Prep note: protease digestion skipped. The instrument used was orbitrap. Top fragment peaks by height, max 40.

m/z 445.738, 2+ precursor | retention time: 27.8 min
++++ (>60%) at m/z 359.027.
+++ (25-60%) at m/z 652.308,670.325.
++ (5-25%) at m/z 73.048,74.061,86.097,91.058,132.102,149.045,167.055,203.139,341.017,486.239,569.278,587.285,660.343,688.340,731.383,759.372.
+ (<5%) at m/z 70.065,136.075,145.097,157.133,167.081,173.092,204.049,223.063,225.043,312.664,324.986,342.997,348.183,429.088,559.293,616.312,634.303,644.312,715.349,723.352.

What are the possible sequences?
RQSGGTTAL [99%]

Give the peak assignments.
132.102: y(1); 203.139: y(2); 486.239: b(5); 587.285: b(6); 688.340: b(7); 759.372: b(8); 569.278: b(6)-H2O; 670.325: b(7)-H2O; 559.293: a(6); 660.343: a(7); 74.061: imm T; 86.097: imm L/I